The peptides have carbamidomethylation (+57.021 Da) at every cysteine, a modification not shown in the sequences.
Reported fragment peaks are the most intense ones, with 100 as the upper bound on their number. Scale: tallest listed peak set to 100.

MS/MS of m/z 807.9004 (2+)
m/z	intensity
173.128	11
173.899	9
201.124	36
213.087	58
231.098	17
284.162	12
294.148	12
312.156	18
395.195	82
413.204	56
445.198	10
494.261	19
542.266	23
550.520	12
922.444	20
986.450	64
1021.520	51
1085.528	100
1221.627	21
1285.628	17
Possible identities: {"ETVTVVTDEVFTM[+15.9949]K": "99%"}
Mods: oxidation on M13; Chemical formula: C70H115N15O26S; Theoretical neutral mass: 1613.7858 Da; Precursor mass error: +0.3 ppm; Cleavages seen: 7 of 13; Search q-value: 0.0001; Residues the ladder does not order: E1-T2, T4-V5, T7-V10, M13-K14
Fragment ions:
173.128 internal-TV-CO
201.124 internal-TV
213.087 b2-H2O
231.098 b2
294.148 y2
312.156 b3-H2O
395.195 y3
413.204 b4-H2O
542.266 y4
986.450 y8
1021.520 y9-CH4SO
1085.528 y9
1285.628 y11

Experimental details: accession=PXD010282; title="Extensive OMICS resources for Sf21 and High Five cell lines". Organisms in this study: Spodoptera frugiperda and Trichoplusia ni. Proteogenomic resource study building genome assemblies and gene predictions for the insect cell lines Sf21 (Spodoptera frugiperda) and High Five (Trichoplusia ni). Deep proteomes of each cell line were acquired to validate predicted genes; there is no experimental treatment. Digestion protease: trypsin. Where isotope peaks gave a fragment's charge, it was converted to its singly charged m/z.